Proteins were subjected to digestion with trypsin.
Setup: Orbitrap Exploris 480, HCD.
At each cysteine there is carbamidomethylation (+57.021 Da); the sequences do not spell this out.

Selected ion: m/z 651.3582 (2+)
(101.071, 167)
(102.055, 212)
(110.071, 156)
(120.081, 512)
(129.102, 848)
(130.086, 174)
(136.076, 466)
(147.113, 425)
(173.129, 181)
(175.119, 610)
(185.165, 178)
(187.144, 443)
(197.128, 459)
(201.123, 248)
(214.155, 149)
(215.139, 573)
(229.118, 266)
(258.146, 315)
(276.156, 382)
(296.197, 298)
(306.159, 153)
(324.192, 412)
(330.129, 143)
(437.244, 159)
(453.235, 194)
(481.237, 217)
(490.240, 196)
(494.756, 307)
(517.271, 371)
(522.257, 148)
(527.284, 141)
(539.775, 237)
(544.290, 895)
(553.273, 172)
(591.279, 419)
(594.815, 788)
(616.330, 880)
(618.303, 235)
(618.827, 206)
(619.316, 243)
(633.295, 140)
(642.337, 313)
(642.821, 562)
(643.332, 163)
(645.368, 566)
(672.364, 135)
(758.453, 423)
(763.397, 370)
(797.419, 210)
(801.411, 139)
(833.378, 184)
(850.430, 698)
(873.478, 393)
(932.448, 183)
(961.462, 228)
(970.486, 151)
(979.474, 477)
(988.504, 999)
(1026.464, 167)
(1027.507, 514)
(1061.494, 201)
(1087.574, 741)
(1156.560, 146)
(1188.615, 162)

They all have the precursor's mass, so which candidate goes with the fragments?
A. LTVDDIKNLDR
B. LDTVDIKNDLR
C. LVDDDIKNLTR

A

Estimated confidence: confident, 99%
Annotated peaks:
175.119: y1
187.144: a2
197.128: b2-H2O
215.139: b2
296.197: b3-H2O
330.129: int. VDD
437.244: y7^2
494.756: y8^2
517.271: y4
544.290: y9^2
594.815: y10^2
645.368: y5
758.453: y6
873.478: y7
970.486: y8-H2O
988.504: y8
1087.574: y9
1188.615: y10
Further peaks fit a co-eluting peptide: QIEMELSPEAR, charge 2, m/z 651.82; its peaks: y6 672.364, y7 801.411, y8 932.448, y9 1061.494